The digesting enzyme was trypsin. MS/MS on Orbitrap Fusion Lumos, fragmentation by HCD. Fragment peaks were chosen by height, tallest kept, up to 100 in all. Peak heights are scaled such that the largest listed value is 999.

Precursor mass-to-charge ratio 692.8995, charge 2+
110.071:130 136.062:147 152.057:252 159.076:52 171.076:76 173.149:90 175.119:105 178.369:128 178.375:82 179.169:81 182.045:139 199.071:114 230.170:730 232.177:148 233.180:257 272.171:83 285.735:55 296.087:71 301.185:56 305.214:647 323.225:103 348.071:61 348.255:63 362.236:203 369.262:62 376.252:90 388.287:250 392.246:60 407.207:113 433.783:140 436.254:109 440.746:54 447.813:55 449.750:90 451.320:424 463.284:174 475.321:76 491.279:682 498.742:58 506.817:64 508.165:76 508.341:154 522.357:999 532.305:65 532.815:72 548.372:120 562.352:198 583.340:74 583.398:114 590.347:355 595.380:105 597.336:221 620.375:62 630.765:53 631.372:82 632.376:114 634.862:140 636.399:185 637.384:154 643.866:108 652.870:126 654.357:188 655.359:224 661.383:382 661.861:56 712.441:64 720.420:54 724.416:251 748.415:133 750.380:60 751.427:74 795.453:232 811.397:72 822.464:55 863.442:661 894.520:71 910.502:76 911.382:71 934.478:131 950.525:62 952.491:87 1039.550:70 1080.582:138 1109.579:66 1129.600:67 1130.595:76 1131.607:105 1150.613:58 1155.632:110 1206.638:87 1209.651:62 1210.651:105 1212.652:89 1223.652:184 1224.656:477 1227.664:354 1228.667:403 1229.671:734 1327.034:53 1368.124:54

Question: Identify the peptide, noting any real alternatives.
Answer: [+304.2071]-GEVASDAK[+304.2071], very strong

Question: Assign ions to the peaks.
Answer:
ion	m/z
y2	522.357
b2	491.279
b6	863.442
intact tag	305.214
y1	451.320
b4	661.383
b3	590.347
y4	724.416
y5	795.453
b1	362.236
a3	562.352
a2	463.284
y3	637.384
b5	748.415
b7	934.478
y6	894.520
a5	720.420

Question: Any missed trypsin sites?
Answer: None.

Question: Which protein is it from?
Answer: Galectin-1 (Lgals1, P16045), residues 22 to 29.

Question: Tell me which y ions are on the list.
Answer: y1, y2, y3, y4, y5 and y6.

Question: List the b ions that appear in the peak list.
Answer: b1, b2, b3, b4, b5, b6 and b7.